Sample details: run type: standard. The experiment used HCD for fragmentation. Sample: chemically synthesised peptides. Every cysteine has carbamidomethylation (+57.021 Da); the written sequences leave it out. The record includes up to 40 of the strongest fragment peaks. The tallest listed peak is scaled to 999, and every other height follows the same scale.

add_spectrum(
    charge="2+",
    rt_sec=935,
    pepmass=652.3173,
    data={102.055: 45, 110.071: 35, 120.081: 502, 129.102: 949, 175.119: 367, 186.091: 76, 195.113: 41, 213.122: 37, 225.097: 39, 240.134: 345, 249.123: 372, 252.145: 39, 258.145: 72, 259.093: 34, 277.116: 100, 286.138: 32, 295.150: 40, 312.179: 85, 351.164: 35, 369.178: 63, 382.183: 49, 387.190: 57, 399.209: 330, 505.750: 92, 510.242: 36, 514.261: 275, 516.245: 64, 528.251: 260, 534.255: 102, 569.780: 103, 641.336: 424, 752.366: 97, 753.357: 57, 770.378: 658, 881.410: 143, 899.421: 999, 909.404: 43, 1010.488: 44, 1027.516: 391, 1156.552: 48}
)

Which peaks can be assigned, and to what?
899.421: y7
770.378: y6
120.081: imm(F)
641.336: y5
1027.516: y8
249.123: a2
175.119: y1
240.134: int. EK-H2O
399.209: y3
514.261: y8++
528.251: y4
881.410: y7-H2O
569.780: y9-H2O++
534.255: b4
277.116: b2
752.366: y6-H2O
505.750: y8-NH3++
312.179: y2
258.145: int. EK
516.245: b4-H2O
369.178: int. EKE-H2O
753.357: y6-NH3
387.190: int. EKE
382.183: y3-NH3
1156.552: y9
102.055: imm(E)
1010.488: y8-NH3
295.150: y2-NH3
225.097: int. SH
510.242: y4-H2O
110.071: imm(H)
259.093: int. EE

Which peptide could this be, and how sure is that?
FEKEELESHR (confidence 0.99)

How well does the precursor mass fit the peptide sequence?
The error is -0.3 ppm relative to the theoretical m/z of 652.3175.

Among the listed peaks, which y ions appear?
y1, y2, y3, y4, y5, y6, y7, y8 and y9.